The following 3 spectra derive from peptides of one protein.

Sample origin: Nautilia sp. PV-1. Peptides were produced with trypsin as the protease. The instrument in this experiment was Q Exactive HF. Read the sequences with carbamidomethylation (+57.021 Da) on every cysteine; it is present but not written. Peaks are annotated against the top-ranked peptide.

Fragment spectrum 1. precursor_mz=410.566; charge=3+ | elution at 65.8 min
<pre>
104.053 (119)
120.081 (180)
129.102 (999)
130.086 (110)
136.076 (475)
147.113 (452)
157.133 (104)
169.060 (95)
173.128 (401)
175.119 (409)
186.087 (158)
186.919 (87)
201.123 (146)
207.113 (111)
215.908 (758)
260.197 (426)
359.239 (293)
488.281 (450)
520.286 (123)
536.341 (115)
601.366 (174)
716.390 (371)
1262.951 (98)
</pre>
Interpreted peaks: {"b(2)-17": 169.060, "y(1)": 175.119, "b(2)": 186.087, "y(3)": 359.239, "y(4)": 488.281, "y(5)": 601.366, "y(6)": 716.390}
Rank 1: GQTVKDLEALR (prob. 99%)

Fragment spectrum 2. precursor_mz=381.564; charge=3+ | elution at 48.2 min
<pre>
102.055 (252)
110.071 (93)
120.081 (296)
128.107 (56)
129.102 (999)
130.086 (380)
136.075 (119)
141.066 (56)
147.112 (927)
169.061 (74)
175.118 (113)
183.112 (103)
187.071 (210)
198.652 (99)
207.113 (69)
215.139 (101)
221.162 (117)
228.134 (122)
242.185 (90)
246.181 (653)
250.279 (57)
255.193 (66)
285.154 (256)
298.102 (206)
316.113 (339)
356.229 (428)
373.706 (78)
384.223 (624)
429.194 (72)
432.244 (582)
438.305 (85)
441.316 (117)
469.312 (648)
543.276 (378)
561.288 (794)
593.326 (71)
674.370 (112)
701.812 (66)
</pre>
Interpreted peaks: {"imm(E)": 102.055, "y(1)-18": 129.102, "y(1)-17": 130.086, "y(1)": 147.112, "internal EG-18": 169.061, "internal EG": 187.071, "internal GAV": 228.134, "b(2)": 242.185, "y(2)": 246.181, "internal EGE-18": 298.102, "internal EGE": 316.113, "internal KGAV": 356.229, "internal IEGE": 429.194, "y(4)": 432.244, "a(5)": 441.316, "b(5)": 469.312, "y(5)-18": 543.276, "y(5)": 561.288, "y(6)": 674.370}
Rank 1: IKGAVIEGEVK (prob. 99%)

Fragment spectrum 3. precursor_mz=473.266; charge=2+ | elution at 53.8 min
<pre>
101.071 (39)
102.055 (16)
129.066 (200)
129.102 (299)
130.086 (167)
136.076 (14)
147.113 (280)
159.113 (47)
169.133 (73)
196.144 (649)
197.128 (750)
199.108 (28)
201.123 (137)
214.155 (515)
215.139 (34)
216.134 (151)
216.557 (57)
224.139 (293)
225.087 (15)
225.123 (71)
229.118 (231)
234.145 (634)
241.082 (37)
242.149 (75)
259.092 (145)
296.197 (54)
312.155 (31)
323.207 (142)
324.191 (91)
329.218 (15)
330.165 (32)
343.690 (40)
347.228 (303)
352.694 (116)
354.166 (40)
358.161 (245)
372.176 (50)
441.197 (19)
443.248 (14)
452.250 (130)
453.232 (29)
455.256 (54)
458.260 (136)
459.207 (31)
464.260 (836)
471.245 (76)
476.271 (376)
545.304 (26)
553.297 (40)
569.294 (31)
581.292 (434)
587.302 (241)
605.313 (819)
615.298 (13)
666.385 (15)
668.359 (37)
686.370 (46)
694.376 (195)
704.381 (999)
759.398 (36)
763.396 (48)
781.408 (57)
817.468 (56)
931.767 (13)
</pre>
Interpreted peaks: {"a(1)": 101.071, "imm(E)": 102.055, "y(1)-18": 129.102, "y(1)-17": 130.086, "y(1)": 147.113, "internal LS": 201.123, "a(2)": 214.155, "y(2)-18": 216.134, "b(2)-18": 224.139, "b(2)-17": 225.123, "internal VE": 229.118, "y(2)": 234.145, "internal EE-18": 241.082, "b(2)": 242.149, "internal EE": 259.092, "internal ELS-18": 312.155, "b(3)-18": 323.207, "b(3)-17": 324.191, "y(3)-18": 329.218, "internal ELS": 330.165, "y(6)-18(2+)": 343.690, "y(3)": 347.228, "y(6)(2+)": 352.694, "internal EEL-18": 354.166, "internal VEE": 358.161, "internal EEL": 372.176, "b(4)-18": 452.250, "b(4)-17": 453.232, "y(4)-18": 458.260, "internal EELS": 459.207, "precursor-18(2+)": 464.260, "internal IVEE": 471.245, "y(4)": 476.271, "b(5)-18": 581.292, "y(5)-18": 587.302, "y(5)": 605.313, "y(6)-18": 686.370, "b(6)-18": 694.376, "y(6)": 704.381, "b(7)-18": 781.408, "y(7)": 817.468}
Rank 1: QIVEELSK (prob. 99%)

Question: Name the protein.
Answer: Large ribosomal subunit protein uL10 (rplJ, B9L7J4, Nautilia profundicola).

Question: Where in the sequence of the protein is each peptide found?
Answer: QIVEELSK (8-15), GQTVKDLEALR (30-40), IKGAVIEGEVK (103-113).

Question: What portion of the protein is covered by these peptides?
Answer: Together they cover 30 out of 159 residues (19%).